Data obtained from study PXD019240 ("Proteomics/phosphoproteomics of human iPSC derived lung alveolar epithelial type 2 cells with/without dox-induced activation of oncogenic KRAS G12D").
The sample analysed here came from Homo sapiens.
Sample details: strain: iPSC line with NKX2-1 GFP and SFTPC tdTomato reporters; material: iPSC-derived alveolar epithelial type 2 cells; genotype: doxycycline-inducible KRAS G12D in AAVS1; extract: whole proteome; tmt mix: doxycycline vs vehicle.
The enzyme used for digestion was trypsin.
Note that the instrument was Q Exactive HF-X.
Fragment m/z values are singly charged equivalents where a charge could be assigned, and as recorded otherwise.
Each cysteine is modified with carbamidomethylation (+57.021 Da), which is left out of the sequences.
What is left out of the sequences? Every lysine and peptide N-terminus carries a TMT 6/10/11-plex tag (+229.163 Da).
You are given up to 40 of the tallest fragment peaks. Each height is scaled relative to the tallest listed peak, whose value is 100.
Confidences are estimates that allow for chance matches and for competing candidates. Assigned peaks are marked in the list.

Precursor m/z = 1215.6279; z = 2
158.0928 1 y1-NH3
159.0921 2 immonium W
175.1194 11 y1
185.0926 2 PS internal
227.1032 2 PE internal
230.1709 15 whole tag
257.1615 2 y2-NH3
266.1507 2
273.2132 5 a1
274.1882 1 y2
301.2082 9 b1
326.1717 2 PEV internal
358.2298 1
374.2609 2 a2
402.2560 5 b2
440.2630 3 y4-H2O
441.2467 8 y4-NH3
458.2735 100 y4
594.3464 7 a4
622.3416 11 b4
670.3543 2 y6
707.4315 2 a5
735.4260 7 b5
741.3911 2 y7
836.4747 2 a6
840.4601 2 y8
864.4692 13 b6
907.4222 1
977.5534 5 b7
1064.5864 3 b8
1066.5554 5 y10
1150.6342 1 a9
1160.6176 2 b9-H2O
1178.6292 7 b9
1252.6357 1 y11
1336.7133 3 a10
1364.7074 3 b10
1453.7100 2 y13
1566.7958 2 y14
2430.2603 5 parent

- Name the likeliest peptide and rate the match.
  1. ATGYLELSNWPEVAPDPSVR (high)

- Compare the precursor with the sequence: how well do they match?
  m/z (calc) = 1215.6288; error = -0.7 ppm.

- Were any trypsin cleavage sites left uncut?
  None were missed.